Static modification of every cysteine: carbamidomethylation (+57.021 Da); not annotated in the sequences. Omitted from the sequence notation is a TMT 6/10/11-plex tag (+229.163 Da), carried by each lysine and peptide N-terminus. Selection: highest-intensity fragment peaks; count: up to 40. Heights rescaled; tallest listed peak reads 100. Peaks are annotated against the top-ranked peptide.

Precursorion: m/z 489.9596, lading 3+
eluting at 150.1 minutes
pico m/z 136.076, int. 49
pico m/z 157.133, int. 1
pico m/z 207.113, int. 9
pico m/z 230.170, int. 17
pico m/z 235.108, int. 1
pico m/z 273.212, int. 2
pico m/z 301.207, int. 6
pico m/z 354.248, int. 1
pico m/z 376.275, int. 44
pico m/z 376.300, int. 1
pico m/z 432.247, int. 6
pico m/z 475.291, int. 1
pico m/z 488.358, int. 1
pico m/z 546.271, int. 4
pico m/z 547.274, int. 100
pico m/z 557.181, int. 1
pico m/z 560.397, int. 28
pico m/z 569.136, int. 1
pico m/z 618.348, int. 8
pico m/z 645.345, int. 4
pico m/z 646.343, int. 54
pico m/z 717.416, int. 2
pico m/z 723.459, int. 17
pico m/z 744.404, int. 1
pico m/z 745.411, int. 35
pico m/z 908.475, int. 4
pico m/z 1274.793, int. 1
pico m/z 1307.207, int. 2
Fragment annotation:
- 547.274: b3
- 646.343: b4
- 136.076: imm(Y)
- 376.275: y1
- 745.411: b5
- 560.397: y3
- 230.170: cleaved tag
- 723.459: y4
- 207.113: YA-CO internal
- 618.348: a4
- 432.247: b2
- 301.207: b1
- 908.475: b6
- 717.416: a5
- 273.212: a1
- 235.108: YA internal
Possible sequences:
#1 AMDVVYALK	99%
Modified residues: only the fixed ones
Monoisotopic mass: 1466.8573 Da
Precursor mass error: -0.2 ppm
Cleavages seen: 7 of 8
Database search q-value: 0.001
Taxon: Homo sapiens
Measured neutral mass: 1466.857 Da

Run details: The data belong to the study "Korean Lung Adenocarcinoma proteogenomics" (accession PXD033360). Origin (species): Homo sapiens. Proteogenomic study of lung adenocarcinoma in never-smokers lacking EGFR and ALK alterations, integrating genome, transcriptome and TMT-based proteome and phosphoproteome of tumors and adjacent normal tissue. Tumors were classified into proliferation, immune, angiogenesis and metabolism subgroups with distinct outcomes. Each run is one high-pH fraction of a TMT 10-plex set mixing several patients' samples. The sample: material: lung tissue; clinical group: never-smoker lung adenocarcinoma without EGFR or ALK alteration; extract: tryptic peptides, high-pH reversed-phase fraction, global proteome; fraction: 12. The digesting enzyme was trypsin. The measurements used Q Exactive as the mass spectrometer and HCD for fragmentation.